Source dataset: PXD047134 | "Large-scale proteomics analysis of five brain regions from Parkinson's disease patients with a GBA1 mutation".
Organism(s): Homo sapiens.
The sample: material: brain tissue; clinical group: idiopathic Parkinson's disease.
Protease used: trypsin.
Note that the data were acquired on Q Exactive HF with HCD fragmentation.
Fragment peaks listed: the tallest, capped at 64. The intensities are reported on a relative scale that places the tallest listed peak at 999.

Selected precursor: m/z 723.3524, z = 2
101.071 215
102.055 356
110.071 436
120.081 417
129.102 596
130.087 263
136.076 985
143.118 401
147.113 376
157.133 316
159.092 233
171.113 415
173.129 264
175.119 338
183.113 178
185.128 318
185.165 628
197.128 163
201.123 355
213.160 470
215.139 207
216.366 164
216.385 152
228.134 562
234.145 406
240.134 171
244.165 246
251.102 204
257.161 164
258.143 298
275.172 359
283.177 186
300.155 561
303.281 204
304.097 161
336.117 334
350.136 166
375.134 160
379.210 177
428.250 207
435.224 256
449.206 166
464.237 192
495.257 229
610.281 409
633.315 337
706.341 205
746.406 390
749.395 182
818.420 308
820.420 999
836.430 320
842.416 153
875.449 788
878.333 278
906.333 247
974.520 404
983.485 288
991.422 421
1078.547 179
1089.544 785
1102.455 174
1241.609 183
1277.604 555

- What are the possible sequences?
  LADYYPIN(deam)SNFK
How sure: 95%

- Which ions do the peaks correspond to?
  120.081	Imm-F
129.102	y1-H2O
130.087	y1-NH3
136.076	Imm-Y
147.113	y1
157.133	a2
185.128	b2
300.155	b3
350.136	internal-ADY
495.257	y4
610.281	y5
706.341	y6-NH3
820.420	y7
836.430	b7
983.485	y8

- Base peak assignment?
  What appears at m/z 820.420 is y7, namely the last 7 residues (PINSNFK), charge 1+.